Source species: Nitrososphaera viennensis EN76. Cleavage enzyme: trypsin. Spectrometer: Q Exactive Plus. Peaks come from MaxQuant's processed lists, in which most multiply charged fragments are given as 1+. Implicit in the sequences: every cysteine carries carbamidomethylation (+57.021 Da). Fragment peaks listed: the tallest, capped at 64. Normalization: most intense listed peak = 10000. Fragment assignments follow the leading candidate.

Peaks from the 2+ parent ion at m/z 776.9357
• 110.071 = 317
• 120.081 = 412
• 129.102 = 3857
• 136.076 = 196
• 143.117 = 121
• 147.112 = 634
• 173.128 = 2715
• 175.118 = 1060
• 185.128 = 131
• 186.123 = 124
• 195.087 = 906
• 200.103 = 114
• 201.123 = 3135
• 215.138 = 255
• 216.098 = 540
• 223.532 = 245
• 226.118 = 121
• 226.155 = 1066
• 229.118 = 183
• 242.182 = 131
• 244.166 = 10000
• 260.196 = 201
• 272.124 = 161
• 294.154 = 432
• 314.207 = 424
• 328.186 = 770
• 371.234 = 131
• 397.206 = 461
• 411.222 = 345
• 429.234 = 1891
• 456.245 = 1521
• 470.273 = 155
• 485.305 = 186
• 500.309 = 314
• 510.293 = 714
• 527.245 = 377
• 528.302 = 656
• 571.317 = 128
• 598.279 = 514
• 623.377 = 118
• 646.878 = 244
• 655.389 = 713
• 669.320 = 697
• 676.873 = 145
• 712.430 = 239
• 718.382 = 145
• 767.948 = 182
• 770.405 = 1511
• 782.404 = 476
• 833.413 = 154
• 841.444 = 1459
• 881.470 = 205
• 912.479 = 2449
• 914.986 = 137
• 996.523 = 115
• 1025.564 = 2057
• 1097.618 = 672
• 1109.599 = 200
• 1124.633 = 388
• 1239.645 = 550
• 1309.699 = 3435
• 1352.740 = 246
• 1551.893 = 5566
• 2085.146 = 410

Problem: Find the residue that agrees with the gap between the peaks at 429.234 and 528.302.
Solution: A difference of 99.068 is observed; it matches valine (V), residue mass 99.068.

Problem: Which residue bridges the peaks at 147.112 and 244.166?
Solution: The gap amounts to 97.054; the matching residue is proline (P) at residue mass 97.053.

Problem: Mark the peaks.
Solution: 244.166 y(2), 129.102 y(1)-H2O, 1309.699 b(13), 201.123 b(2), 173.128 a(2), 912.479 y(9), 1025.564 y(10), 429.234 b(4), 456.245 y(4), 770.405 y(7), 841.444 y(8), 226.155 y(2)-H2O, 328.186 LDV internal, 510.293 b(5)-H2O, 1097.618 b(11), 528.302 b(5), 147.112 y(1), 314.207 b(3), 1124.633 y(11), 411.222 b(4)-H2O, 500.309 a(5), 1352.740 y(13), 712.430 b(7), 229.118 LD internal, 676.873 y(13)++, 185.128 LA internal, 186.123 GK internal, 623.377 b(6)-H2O, 200.103 AAG internal

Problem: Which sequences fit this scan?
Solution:
1. SILDVLAAGKEPDPK: 99%

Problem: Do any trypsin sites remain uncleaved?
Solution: 1 in total, after K10.